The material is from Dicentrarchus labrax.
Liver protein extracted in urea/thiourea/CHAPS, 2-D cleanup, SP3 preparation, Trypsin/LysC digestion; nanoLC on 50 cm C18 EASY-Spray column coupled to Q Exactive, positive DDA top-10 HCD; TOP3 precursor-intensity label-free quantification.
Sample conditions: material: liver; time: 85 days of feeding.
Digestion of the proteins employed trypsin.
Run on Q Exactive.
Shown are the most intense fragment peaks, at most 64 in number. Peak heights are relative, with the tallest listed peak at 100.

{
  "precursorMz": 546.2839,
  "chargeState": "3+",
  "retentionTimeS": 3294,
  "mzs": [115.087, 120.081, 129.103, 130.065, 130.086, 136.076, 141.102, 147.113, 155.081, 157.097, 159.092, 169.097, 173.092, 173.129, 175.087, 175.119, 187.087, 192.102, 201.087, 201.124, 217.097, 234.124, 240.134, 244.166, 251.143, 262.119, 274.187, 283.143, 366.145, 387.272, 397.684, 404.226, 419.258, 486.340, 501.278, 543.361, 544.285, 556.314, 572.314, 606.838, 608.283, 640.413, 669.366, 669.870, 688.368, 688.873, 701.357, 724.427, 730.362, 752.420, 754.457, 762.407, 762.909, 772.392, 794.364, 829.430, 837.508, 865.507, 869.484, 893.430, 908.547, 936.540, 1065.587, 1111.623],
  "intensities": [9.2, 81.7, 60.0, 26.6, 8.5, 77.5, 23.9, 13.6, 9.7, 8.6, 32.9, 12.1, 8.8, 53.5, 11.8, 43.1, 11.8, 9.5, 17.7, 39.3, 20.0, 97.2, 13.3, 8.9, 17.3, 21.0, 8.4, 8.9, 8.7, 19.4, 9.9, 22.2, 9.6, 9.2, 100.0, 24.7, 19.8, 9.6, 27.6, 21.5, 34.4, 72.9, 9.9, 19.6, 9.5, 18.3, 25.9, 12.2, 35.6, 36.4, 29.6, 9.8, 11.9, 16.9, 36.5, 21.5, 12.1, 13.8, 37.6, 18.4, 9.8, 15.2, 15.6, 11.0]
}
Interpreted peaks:
* 234.12 = a(2)+
* 120.08 = F immonium
* 136.08 = Y immonium
* 640.41 = y(6)+
* 175.12 = y(1)+
* 869.48 = y(8)+
* 754.46 = y(7)+
* 543.36 = y(5)+
* 606.84 = y(12)++
* 262.12 = b(2)+
* 387.27 = y(3)+
* 1111.62 = y(11)+
* 556.31 = y(11)++
* 688.37 = y(13)++
* 486.34 = y(4)+
* 274.19 = y(2)+
Best hit: NFYTGGKDNPGVLVR
Certainty: 0.99
Mods: none | Monoisotopic mass: 1635.8369 Da | Share of listed intensity explained: 37% | Bond coverage: 11 of 14 | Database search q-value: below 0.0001 | Source protein: Dicarboxylate carrier UCP2 (ucp1, A0A8C4F8S6) | Residues: 101-115 | Precursor neutral mass: 1635.830 Da | Order taken from the database: N1-F2, G5-K7